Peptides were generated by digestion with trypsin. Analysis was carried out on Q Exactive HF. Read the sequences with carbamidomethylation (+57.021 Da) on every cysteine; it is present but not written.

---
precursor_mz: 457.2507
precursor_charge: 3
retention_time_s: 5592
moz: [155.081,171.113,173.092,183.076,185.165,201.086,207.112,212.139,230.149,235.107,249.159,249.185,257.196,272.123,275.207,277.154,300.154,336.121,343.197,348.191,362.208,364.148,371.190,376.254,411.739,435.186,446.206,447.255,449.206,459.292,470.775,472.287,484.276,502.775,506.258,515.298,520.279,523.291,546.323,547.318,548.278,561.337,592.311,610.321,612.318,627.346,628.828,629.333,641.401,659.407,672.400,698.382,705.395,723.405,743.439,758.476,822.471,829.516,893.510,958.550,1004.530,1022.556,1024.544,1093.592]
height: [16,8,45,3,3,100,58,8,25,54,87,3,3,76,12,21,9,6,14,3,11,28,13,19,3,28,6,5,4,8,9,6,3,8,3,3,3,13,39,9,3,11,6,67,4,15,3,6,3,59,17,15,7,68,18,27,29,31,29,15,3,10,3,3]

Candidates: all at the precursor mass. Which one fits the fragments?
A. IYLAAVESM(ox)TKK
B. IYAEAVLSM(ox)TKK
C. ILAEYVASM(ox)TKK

Answer: B

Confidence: confident
Fragment assignments: 249.159 is a2; 257.196 is y2-H2O; 272.123 is int. AEA; 275.207 is y2; 277.154 is b2; 300.154 is int. EAV; 336.121 is int. SM(ox)T; 348.191 is b3; 362.208 is y6^2; 364.148 is int. YAE; 371.190 is int. AEAV; 376.254 is y3; 411.739 is y7^2; 435.186 is int. YAEA; 447.255 is y8^2; 449.206 is int. LSM(ox)T; 459.292 is y4-CH4SO; 502.775 is y9-H2O^2; 506.258 is y4-NH3; 520.279 is a5; 523.291 is y4; 546.323 is y5-CH4SO; 548.278 is b5; 592.311 is y5-H2O; 610.321 is y5; 612.318 is b11^2; 628.828 is y11^2; 629.333 is b6-H2O; 659.407 is y6-CH4SO; 705.395 is y6-H2O; 723.405 is y6; 758.476 is y7-CH4SO; 822.471 is y7; 829.516 is y8-CH4SO; 893.510 is y8; 958.550 is y9-CH4SO; 1004.530 is y9-H2O; 1022.556 is y9; 1093.592 is y10